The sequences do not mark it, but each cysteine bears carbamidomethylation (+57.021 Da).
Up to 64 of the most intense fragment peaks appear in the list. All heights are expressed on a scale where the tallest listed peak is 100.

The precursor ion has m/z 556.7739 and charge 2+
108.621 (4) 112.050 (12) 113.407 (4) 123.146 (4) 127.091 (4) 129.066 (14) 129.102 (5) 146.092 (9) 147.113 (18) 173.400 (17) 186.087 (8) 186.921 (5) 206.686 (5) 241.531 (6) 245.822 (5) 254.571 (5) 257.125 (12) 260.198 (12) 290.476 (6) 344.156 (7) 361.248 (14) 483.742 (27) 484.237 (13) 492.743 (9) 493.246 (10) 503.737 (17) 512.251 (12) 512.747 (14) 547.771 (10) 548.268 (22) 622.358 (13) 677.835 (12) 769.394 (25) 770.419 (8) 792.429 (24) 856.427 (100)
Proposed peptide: AGQSM[Oxidation]NFTLK - 0.99
Modified residues: oxidation on M5; Molecular formula: C47H77N13O16S; Monoisotopic mass: 1111.5332 Da; Error: +0.0 ppm; Intensity explained: 75%; Cleavages seen: 7 of 9; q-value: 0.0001; Protein: Oligopeptide-binding protein AppA (appA1, A0A0D8FR19); Residues: 445-454; Measured neutral mass: 1111.533 Da; Residues whose order the peaks leave open: A1-G2, N6-F7
Matched peaks: b2 = 129.066, y1-H2O = 129.102, y1 = 147.113, int(GQ) = 186.087, b3 = 257.125, y2 = 260.198, b4 = 344.156, y3 = 361.248, y8-H2O(2+) = 483.742, y8-NH3(2+) = 484.237, y8(2+) = 492.743, y8(2+) M+1 = 493.246, y9-H2O(2+) = 512.251, y9-NH3(2+) = 512.747, precursor-H2O(2+) = 547.771, precursor-NH3(2+) = 548.268, y5 = 622.358, y6 = 769.394, y7-CH4SO = 792.429, y7 = 856.427

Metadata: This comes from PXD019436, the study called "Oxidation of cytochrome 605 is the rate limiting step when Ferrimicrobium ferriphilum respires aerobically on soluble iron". The sample comes from Ferrimicrobium acidiphilum DSM 19497. The sample: run type: fraction series; strain: DSM 19497; material: cells; fraction: basic reverse phase fraction 09. Digestion of the proteins employed trypsin. The measurements used Orbitrap Fusion as the mass spectrometer and HCD for fragmentation.